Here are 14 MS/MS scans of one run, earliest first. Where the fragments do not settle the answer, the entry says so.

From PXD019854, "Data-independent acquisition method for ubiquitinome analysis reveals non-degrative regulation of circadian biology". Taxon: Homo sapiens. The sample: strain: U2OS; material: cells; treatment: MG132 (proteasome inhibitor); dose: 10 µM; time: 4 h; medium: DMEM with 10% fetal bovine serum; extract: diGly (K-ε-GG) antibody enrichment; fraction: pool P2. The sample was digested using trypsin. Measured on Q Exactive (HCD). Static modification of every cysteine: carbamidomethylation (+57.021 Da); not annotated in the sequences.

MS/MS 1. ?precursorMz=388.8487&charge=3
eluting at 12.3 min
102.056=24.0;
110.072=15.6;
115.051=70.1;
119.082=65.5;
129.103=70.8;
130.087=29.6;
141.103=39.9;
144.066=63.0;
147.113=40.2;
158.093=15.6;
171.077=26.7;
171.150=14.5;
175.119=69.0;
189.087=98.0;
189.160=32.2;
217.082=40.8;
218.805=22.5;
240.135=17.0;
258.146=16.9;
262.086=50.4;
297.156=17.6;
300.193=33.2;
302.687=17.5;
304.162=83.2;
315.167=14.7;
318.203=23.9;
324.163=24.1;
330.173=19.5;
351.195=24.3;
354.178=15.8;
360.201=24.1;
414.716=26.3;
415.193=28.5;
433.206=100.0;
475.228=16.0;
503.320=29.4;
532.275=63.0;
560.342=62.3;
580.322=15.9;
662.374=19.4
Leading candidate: TCEK[GG]VEER (fairly confident, 90%)
Mods: a diglycine remnant of ubiquitin on K4
Observed mass: 1163.524 Da
Peak identities: 433.206 -> y3+ | 304.162 -> y2+ | 175.119 -> y1+ | 532.275 -> y4+ | 262.086 -> b2+ | 415.193 -> y3-H2O+ | 102.056 -> imm E | 158.093 -> y1-NH3+

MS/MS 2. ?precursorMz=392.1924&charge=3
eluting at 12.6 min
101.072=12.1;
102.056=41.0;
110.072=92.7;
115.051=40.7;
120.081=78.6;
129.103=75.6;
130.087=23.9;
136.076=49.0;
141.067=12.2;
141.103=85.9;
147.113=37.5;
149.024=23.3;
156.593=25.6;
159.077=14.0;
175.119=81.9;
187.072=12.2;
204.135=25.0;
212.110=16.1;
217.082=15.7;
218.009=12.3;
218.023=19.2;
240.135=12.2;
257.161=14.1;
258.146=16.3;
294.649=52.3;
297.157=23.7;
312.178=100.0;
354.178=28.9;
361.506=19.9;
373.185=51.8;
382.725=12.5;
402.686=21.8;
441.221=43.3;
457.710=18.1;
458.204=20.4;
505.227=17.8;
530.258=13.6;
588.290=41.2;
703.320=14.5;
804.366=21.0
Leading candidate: K[GG]QTDFEHR (confident, 99%)
Mods: a diglycine remnant of ubiquitin on K1
Observed mass: 1173.555 Da
Peak identities: 312.178 -> y2+ | 110.072 -> imm H | 175.119 -> y1+ | 120.081 -> imm F | 294.649 -> y4++ | 441.221 -> y3+ | 588.290 -> y4+ | 102.056 -> imm E | 354.178 -> b2-NH3+ | 156.593 -> y2++ | 402.686 -> y6++ | 804.366 -> y6+ | 458.204 -> y7-NH3++ | 457.710 -> y7-H2O++ | 212.110 -> y3-H2O++ | 217.082 -> int TD | 703.320 -> y5+ | 101.072 -> imm Q

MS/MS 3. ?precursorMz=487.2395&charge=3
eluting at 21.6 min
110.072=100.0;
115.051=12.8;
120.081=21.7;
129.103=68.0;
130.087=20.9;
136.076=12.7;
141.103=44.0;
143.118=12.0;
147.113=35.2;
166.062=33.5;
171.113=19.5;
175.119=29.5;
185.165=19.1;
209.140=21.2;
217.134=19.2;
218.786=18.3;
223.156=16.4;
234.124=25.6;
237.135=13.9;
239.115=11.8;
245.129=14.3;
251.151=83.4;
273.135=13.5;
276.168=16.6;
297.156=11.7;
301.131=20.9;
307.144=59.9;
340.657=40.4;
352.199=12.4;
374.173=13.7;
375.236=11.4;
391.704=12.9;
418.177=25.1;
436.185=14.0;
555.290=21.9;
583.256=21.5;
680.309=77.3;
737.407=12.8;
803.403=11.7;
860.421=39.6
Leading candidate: none found
Observed mass: 1458.697 Da

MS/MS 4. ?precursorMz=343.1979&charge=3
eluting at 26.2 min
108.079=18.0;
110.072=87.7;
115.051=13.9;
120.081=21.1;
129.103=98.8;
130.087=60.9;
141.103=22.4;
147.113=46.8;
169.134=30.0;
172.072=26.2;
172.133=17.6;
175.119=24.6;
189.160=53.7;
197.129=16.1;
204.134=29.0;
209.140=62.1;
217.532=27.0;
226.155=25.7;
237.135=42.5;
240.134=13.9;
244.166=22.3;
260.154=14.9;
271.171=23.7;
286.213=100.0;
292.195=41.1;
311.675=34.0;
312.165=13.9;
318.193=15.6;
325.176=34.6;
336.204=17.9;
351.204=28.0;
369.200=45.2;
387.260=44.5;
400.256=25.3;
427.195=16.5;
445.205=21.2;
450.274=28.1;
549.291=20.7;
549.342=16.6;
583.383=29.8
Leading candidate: no confident match
Observed mass: 1026.572 Da

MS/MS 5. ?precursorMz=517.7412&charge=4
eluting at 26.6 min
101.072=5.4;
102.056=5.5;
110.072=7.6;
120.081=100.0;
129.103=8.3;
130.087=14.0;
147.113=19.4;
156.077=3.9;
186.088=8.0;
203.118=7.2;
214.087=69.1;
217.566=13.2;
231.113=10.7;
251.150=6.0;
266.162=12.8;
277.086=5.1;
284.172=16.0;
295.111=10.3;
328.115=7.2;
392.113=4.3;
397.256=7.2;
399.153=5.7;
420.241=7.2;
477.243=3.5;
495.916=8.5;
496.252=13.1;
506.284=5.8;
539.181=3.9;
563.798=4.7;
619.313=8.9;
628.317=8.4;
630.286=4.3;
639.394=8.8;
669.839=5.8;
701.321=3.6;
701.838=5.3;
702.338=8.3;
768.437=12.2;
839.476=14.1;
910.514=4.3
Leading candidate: TTDCLQTK[GG]GFSNSTEHK (tentative, 60%) / something else (tentative, 40%)
Observed mass: 2066.936 Da
Peak identities: 120.081 -> imm F | 147.113 -> y1+ | 284.172 -> y2+ | 130.087 -> y1-NH3+ | 496.252 -> y4-H2O+ | 266.162 -> y2-H2O+ | 129.103 -> y1-H2O+ | 110.072 -> imm H | 102.056 -> imm E | 101.072 -> imm Q

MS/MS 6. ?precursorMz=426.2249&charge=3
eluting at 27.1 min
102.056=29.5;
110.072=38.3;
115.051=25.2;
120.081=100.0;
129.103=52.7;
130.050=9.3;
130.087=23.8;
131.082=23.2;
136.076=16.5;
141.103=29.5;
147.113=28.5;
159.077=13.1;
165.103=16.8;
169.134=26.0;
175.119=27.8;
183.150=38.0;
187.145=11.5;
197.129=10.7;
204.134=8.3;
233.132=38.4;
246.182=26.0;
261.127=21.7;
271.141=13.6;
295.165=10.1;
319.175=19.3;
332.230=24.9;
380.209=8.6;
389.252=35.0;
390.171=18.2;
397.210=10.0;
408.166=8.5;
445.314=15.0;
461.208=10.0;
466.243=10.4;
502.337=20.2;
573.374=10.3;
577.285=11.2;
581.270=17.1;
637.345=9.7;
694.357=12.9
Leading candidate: M[Oxidation]LEAENALK[GG]K (confident, 99%)
Mods: oxidation on M1 and a diglycine remnant of ubiquitin on K9
Observed mass: 1275.653 Da
Peak identities: 129.103 -> y1-H2O+ | 233.132 -> a2+ | 389.252 -> y2+ | 102.056 -> imm E | 147.113 -> y1+ | 130.087 -> y1-NH3+ | 261.127 -> b2+ | 502.337 -> y3+ | 390.171 -> b3+ | 197.129 -> b2-CH4SO+ | 573.374 -> y4+ | 461.208 -> b4+ | 397.210 -> b4-CH4SO+

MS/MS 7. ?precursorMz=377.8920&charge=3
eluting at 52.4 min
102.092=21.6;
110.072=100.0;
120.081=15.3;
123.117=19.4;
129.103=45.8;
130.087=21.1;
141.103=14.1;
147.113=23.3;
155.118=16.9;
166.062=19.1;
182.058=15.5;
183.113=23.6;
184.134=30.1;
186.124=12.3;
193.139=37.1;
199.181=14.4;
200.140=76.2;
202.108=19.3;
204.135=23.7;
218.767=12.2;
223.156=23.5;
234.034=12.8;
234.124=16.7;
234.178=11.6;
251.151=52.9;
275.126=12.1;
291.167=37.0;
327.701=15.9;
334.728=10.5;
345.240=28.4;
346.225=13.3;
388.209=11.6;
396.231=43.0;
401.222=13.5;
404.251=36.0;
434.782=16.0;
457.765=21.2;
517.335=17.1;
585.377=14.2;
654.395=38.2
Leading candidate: NLLHHILSGK (confident, 99%)
Mods: none
Observed mass: 1130.654 Da
Peak identities: 110.072 -> imm H | 200.140 -> a2+ | 251.151 -> int LH | 129.103 -> y1-H2O+ | 396.231 -> y7++ | 654.395 -> y6+ | 291.167 -> y3+ | 404.251 -> y4+ | 204.135 -> y2+ | 223.156 -> int LH-CO | 147.113 -> y1+ | 130.087 -> y1-NH3+ | 517.335 -> y5+ | 327.701 -> y6++ | 186.124 -> y2-H2O+ | 275.126 -> int HH | 388.209 -> int LHH

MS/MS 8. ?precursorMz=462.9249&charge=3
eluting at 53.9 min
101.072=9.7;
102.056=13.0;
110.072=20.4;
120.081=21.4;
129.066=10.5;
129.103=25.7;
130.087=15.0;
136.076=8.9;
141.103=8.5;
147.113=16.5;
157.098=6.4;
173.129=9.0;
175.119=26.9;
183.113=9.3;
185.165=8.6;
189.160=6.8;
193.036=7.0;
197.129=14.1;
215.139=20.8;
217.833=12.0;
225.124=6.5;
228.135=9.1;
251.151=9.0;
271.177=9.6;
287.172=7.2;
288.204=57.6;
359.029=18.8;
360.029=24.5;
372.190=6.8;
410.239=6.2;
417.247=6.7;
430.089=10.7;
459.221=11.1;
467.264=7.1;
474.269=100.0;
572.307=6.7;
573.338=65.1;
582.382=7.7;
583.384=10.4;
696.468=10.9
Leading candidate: EIK[GG]ESIVGEIR (confident, 99%)
Mods: a diglycine remnant of ubiquitin on K3
Observed mass: 1385.753 Da
Peak identities: 474.269 -> y4+ | 573.338 -> y5+ | 288.204 -> y2+ | 175.119 -> y1+ | 129.103 -> int VG-CO | 215.139 -> a2+ | 102.056 -> a1+ | 459.221 -> int K[GG]ES | 271.177 -> y2-NH3+ | 287.172 -> y5++ | 467.264 -> b3-H2O+ | 372.190 -> int K[GG]E | 417.247 -> y3+ | 572.307 -> int IK[GG]ES | 225.124 -> b2-H2O+ | 157.098 -> int VG

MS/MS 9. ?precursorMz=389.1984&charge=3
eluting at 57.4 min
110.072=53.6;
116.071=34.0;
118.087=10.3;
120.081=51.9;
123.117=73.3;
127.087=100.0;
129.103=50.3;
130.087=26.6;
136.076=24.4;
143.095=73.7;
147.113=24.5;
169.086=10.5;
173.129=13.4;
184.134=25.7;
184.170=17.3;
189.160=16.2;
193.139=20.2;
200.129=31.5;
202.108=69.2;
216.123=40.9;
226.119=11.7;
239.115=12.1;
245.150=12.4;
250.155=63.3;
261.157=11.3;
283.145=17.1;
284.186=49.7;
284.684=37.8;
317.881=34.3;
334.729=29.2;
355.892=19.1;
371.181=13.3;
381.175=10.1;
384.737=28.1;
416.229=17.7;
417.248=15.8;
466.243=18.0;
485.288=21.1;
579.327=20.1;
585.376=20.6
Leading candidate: no reliable match
Observed mass: 1164.573 Da

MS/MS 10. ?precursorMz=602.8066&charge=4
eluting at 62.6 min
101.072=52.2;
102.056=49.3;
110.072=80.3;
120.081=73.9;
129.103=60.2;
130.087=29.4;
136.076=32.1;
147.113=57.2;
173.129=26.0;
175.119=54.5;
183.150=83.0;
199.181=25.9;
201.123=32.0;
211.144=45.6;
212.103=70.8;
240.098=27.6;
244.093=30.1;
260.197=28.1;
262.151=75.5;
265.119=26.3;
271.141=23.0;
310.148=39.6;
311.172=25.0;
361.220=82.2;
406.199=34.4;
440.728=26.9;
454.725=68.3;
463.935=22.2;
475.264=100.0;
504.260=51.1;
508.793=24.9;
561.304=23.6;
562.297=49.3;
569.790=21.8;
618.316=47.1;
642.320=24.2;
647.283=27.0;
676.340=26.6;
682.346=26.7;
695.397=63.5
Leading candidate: AK[GG]M[Oxidation]DAEQDPNVQVDHLNLLK (tentative, 60%) / something else (tentative, 40%)
Observed mass: 2407.197 Da
Peak identities: 110.072 -> imm H | 695.397 -> y12++ | 129.103 -> y1-H2O+ | 147.113 -> y1+ | 101.072 -> imm Q | 102.056 -> imm E | 130.087 -> y1-NH3+ | 260.197 -> y2+ | 647.283 -> b5+ | 463.935 -> y12+++

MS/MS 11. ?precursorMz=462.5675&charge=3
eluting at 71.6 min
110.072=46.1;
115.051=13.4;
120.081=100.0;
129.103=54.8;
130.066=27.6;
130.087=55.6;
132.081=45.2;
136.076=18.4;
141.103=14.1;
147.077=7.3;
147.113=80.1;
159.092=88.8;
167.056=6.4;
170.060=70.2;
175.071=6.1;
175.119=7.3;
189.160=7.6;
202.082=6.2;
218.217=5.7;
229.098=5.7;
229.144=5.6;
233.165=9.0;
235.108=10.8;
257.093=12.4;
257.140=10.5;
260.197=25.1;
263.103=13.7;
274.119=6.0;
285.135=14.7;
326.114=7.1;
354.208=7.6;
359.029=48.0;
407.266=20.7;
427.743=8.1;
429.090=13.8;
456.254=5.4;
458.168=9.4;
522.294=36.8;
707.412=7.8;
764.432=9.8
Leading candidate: WSSNFK[GG]DFLK (confident, 99%)
Mods: a diglycine remnant of ubiquitin on K6
Observed mass: 1384.681 Da
Peak identities: 120.081 -> imm F | 159.092 -> imm W | 147.113 -> y1+ | 130.087 -> y1-NH3+ | 129.103 -> y1-H2O+ | 522.294 -> y4+ | 260.197 -> y2+ | 407.266 -> y3+ | 263.103 -> int DF | 235.108 -> int DF-CO | 764.432 -> y5+ | 458.168 -> b4-NH3+ | 147.077 -> int SS-CO | 202.082 -> int SN | 175.071 -> int SS | 274.119 -> b2+ | 456.254 -> y6++

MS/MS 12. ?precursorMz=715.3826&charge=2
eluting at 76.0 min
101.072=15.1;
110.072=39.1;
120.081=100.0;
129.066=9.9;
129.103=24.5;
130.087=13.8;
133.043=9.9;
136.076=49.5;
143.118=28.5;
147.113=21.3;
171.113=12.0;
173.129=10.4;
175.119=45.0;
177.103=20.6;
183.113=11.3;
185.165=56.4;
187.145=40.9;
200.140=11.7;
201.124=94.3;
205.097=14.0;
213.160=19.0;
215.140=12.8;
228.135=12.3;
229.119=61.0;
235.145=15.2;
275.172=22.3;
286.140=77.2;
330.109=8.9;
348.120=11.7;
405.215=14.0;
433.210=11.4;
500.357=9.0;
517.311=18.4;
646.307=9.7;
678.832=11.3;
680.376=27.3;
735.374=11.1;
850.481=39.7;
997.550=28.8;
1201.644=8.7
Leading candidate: DLGFFGIYK[GG]GAK (fairly confident, 90%)
Mods: a diglycine remnant of ubiquitin on K9
Observed mass: 1428.751 Da
Peak identities: 120.081 -> imm F | 201.124 -> a2+ | 286.140 -> b3+ | 229.119 -> b2+ | 136.076 -> imm Y | 850.481 -> y7+ | 997.550 -> y8+ | 143.118 -> int LG-CO | 680.376 -> y5+ | 129.103 -> y1-H2O+ | 275.172 -> y3+ | 147.113 -> y1+ | 177.103 -> int GF-CO | 517.311 -> y4+ | 101.072 -> int GA-CO | 405.215 -> a4+ | 205.097 -> int GF | 130.087 -> y1-NH3+ | 171.113 -> int LG | 200.140 -> y2-H2O+ | 433.210 -> b4+ | 129.066 -> int GA | 1201.644 -> y10+

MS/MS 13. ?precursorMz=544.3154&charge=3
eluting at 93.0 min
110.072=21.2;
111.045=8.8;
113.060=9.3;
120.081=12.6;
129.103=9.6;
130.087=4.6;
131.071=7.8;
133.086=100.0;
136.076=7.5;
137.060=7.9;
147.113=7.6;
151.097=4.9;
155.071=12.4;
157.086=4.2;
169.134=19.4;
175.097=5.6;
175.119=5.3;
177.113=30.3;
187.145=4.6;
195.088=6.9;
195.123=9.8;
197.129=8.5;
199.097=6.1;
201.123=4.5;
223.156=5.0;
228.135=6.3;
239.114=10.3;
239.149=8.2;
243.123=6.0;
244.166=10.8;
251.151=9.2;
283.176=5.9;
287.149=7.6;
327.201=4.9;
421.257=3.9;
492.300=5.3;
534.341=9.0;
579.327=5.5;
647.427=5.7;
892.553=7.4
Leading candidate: no confident match
Observed mass: 1629.924 Da

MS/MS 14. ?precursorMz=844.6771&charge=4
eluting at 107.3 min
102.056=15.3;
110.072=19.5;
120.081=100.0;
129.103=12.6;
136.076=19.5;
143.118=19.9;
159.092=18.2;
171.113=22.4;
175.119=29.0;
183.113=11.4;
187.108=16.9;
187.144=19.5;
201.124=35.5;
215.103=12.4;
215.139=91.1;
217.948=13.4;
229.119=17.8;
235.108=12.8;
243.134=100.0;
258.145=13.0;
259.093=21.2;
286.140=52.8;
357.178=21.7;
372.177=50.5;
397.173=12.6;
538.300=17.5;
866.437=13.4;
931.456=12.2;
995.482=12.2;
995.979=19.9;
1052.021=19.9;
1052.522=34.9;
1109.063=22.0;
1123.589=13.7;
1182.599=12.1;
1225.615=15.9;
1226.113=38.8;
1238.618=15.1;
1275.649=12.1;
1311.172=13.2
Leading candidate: IEEVADVAVSFILEEWGHLDQSQK[GG]SLYR (fairly confident, 90%)
Mods: a diglycine remnant of ubiquitin on K24
Observed mass: 3374.679 Da
Peak identities: 120.081 -> imm F | 243.134 -> b2+ | 215.139 -> a2+ | 286.140 -> int VAD | 372.177 -> b3+ | 1226.113 -> y19++ 13C | 201.124 -> int SL | 1052.522 -> y16++ 13C | 175.119 -> y1+ | 171.113 -> int VA | 357.178 -> int LDQ | 259.093 -> int EE | 143.118 -> int VA-CO | 995.979 -> y15++ 13C | 1052.021 -> y16++ | 110.072 -> imm H | 136.076 -> imm Y | 159.092 -> imm W | 229.119 -> int EV | 538.300 -> y4+ | 187.108 -> int VS | 1225.615 -> y19++ | 102.056 -> imm E | 1238.618 -> y9+ | 1123.589 -> y8+ | 866.437 -> y13++ | 258.145 -> int AVS | 235.108 -> int SF | 215.103 -> int DV | 995.482 -> y15++ | 183.113 -> int SL-H2O